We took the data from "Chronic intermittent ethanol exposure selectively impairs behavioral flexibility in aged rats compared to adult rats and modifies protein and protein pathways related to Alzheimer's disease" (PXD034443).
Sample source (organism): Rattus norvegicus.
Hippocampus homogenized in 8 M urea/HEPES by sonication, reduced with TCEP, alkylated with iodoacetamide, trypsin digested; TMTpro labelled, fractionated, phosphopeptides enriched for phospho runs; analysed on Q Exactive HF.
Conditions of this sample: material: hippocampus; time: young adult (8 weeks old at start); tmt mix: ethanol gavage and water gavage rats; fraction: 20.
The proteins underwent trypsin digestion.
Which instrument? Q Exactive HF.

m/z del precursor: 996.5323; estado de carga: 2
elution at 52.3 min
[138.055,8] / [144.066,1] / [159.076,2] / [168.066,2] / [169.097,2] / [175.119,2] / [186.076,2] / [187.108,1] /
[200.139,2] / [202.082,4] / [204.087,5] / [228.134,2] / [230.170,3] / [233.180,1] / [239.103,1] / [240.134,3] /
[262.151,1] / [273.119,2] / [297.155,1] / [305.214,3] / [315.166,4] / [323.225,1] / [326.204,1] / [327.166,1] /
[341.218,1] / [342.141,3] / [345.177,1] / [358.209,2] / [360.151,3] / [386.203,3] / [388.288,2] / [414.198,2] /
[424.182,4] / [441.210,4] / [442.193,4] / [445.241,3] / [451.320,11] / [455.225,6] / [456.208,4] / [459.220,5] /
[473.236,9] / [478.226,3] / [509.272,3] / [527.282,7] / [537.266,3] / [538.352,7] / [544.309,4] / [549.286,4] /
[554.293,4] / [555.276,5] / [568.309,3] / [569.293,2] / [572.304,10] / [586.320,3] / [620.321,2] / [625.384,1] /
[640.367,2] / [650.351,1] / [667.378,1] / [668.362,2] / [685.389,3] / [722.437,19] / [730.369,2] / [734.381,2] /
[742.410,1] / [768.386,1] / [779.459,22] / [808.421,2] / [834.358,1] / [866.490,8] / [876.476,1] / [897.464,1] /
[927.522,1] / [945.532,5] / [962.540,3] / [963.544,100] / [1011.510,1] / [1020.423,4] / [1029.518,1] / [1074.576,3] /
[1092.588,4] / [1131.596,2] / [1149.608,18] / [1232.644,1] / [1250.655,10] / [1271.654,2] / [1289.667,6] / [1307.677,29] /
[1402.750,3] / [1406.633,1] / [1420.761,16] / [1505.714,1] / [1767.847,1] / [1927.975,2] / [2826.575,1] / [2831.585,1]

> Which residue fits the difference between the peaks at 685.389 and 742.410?
Subtraction gives 57.021, which matches the residue mass of glycine (G) (57.021).

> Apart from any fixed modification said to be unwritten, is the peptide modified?
Yes. Present: a TMTpro tag on K18.

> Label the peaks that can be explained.
internal SA (159.076), b2-H2O (169.097), b2 (187.108), internal NI-CO (200.139), internal SN (202.082), internal NI (228.134), b3-H2O (240.134), internal ASN (273.119), internal SNI-H2O (297.155), tag ion (305.214), internal SNI (315.166), b4-H2O (327.166), internal NIL (341.218), b4 (345.177), internal SASN (360.151), internal ASNI (386.203), b5-H2O (441.210), b5-NH3 (442.193), y1 (451.320), b5 (459.220), y2 (538.352), a6 (544.309), b6-H2O (554.293), b6-NH3 (555.276), b6 (572.304), y3 (625.384), b7-H2O (667.378), b7-NH3 (668.362), b7 (685.389), y4 (722.437), b8 (742.410), y5 (779.459), y6 (866.490), y7-H2O (945.532), y7 (963.544), b11-H2O (1011.510), b11 (1029.518), y8-H2O (1074.576), y8 (1092.588), y9-H2O (1131.596), y9 (1149.608), y10-H2O (1232.644), y10 (1250.655), y11-H2O (1289.667), y11 (1307.677), y12-H2O (1402.750), y12 (1420.761)

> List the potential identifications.
- VSASNILGTGEPSGPSSK[+304.2071], almost certain, 99%